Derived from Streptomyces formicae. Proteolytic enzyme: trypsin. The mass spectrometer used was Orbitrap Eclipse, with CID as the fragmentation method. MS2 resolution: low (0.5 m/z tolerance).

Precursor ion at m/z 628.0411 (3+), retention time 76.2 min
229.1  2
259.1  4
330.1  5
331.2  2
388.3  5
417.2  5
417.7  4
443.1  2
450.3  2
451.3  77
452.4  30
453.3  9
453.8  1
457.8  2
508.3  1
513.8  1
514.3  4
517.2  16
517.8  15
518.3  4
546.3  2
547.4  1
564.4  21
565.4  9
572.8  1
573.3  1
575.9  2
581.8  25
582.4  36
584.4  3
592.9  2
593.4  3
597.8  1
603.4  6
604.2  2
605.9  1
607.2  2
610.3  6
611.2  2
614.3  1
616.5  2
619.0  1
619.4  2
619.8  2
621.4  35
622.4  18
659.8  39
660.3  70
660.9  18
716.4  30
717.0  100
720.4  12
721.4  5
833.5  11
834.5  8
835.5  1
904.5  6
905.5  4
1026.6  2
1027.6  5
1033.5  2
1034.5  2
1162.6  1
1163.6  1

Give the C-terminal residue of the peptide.
That is lysine (K).

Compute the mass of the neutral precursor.
Multiplying (m/z − 1.00728) by 3 gives a neutral mass of 1881.101 Da.

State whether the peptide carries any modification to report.
Yes. Mods: a TMTpro tag on the N-terminus and a TMTpro tag on K13.

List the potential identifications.
(tmtpro)-TGGTVIAEEVGLK(tmtpro) (confident, 99%)

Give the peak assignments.
451.3 (y1) | 564.4 (y2) | 621.4 (y3) | 833.5 (b6) | 417.2 (b6^2) | 904.5 (b7) | 1033.5 (b8) | 517.2 (b8^2) | 660.3 (b11^2) | 716.4 (b12^2) | 546.3 (y2-H2O) | 593.4 (a4) | 581.8 (y8^2 or b9^2) | 720.4 (y4 or b5) | 452.4 (y1 isotope) | 565.4 (y2 isotope) | 622.4 (y3 isotope) | 905.5 (b7 isotope)

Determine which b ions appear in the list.
b6, b7, b8, b11 and b12.

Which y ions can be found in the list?
y1, y2 and y3.

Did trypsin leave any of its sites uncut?
Zero missed sites.